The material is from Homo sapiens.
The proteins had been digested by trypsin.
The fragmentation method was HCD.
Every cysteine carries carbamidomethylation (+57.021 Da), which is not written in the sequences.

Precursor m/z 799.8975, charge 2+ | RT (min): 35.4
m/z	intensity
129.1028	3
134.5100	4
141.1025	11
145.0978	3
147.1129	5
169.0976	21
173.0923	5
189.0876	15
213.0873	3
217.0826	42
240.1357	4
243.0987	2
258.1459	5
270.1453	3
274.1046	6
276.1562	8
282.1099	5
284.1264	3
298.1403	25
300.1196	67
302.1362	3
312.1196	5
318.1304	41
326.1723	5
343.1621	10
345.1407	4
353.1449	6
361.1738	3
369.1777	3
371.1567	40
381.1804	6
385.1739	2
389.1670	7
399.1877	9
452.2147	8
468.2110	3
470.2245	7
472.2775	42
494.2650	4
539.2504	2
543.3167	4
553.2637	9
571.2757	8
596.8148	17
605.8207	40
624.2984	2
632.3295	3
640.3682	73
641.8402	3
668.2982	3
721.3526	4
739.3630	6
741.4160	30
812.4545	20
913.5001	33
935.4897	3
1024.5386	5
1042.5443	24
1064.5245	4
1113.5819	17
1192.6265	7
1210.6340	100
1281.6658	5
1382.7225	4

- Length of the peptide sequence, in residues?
  Peptide length = 16 residues.

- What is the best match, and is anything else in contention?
  SETAPAETATPAPVEK
Reliability: confident
Not ruled out: nothing close

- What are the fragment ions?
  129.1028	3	y1-H2O
134.5100	4	?
141.1025	11	AP-CO internal
145.0978	3	TA-CO internal
147.1129	5	y1
169.0976	21	AP internal
173.0923	5	TA internal
189.0876	15	a2
213.0873	3	?
217.0826	42	b2
240.1357	4	APA internal
243.0987	2	?
258.1459	5	y2-H2O
270.1453	3	TAP internal
274.1046	6	?
276.1562	8	y2
282.1099	5	?
284.1264	3	ETA-H2O internal
298.1403	25	PAE internal
300.1196	67	b3-H2O
302.1362	3	ETA internal
312.1196	5	?
318.1304	41	b3
326.1723	5	PVE internal
343.1621	10	?
345.1407	4	?
353.1449	6	?
361.1738	3	a4
369.1777	3	APAE internal
371.1567	40	b4-H2O
381.1804	6	?
385.1739	2	?
389.1670	7	b4
399.1877	9	ETAP internal
452.2147	8	?
468.2110	3	b5-H2O
470.2245	7	PAETA internal
472.2775	42	y4
494.2650	4	PAPVE internal
539.2504	2	b6-H2O
543.3167	4	y5
553.2637	9	?
571.2757	8	PAETAT internal
596.8148	17	y12-H2O²⁺
605.8207	40	y12²⁺
624.2984	2	?
632.3295	3	y13-H2O²⁺
640.3682	73	y6
641.8402	3	?
668.2982	3	?
721.3526	4	?
739.3630	6	?
741.4160	30	y7
812.4545	20	y8
913.5001	33	y9
935.4897	3	?
1024.5386	5	y10-H2O
1042.5443	24	y10
1064.5245	4	?
1113.5819	17	y11
1192.6265	7	y12-H2O
1210.6340	100	y12
1281.6658	5	y13
1382.7225	4	y14

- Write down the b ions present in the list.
  b2, b3 and b4.